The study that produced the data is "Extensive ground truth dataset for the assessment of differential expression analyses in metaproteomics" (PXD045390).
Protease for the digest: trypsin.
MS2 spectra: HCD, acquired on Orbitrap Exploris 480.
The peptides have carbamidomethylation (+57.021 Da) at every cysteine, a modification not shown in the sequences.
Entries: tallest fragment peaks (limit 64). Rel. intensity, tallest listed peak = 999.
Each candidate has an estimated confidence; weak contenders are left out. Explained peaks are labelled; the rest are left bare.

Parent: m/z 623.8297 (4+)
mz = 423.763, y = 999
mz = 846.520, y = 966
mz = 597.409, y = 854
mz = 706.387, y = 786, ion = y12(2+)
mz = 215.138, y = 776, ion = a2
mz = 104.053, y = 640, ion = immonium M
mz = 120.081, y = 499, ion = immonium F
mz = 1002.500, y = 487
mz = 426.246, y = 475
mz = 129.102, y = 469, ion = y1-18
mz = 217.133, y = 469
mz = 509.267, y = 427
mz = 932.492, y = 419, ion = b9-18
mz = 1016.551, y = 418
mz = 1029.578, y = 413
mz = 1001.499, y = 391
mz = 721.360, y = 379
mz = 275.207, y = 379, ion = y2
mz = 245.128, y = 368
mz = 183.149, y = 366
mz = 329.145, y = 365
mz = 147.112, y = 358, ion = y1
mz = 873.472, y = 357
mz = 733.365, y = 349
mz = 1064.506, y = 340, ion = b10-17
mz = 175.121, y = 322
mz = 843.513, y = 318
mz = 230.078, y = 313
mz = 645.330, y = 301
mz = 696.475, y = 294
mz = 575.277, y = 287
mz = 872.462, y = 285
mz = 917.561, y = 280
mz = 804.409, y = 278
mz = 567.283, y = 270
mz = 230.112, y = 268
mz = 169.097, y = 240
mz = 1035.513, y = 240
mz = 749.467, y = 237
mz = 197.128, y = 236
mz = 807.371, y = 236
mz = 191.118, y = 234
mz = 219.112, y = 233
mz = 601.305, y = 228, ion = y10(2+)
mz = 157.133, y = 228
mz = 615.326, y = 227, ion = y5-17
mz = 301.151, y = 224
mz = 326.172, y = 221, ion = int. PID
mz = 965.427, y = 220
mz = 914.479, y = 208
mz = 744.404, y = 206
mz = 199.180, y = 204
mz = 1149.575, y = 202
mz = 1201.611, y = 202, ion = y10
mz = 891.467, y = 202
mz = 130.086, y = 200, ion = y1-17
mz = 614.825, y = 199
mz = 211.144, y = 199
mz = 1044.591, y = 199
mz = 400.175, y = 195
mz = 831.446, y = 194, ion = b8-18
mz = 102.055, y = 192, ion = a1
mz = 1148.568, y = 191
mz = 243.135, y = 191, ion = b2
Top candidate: EIAPRPNATMPIDFGIHELDKK - 0.60
Precursor neutral mass: 2491.290 Da
Further peaks fit a co-eluting peptide: DGGVAPPILPPGR (2+), giving b3 230.078, b4 329.145, y4 426.246, y7 749.467, y8 846.520